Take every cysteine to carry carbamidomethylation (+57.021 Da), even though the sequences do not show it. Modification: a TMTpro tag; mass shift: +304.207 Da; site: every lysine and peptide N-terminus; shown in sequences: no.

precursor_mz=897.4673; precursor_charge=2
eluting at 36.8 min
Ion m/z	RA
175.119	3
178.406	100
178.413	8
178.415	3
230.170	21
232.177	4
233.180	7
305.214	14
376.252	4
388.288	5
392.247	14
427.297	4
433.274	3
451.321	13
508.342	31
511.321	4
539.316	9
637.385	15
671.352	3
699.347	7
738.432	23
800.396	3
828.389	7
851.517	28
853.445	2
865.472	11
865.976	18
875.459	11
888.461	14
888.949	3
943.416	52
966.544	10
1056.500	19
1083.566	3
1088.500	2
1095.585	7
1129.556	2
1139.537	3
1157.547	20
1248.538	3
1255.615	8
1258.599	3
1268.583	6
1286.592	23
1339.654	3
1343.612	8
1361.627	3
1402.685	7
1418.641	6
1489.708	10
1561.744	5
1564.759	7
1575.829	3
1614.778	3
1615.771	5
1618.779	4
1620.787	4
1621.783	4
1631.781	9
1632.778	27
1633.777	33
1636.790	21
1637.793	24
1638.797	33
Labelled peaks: 451.321 y1; 508.342 y2; 637.385 y3; 738.432 y4; 851.517 y5; 966.544 y6; 1095.585 y7; 1255.615 y8; 1402.685 y9; 392.247 b1; 539.316 b2; 699.347 b3; 828.389 b4; 943.416 b5; 1056.500 b6; 1157.547 b7; 1286.592 b8; 1343.612 b9; 1139.537 b7-H2O; 1268.583 b8-H2O; 511.321 a2; 671.352 a3; 800.396 a4; 1129.556 a7; 1258.599 a8; 888.461 prec-H2O 2+; 888.949 prec-NH3 2+; 305.214 whole tag
Potential peptides:
  SFCEDLTEGK: firm
Calculated mass: 1792.9162 Da | Precursor error: +2.1 ppm | Explained intensity: 46% | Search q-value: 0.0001 | From protein: Geranylgeranyl pyrophosphate synthase (GGPS1, O95749)

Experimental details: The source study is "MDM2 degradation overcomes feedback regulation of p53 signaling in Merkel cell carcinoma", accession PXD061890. This one is from Homo sapiens. The protease here was trypsin. Acquisition details: instrument Orbitrap Fusion Lumos, fragmentation HCD.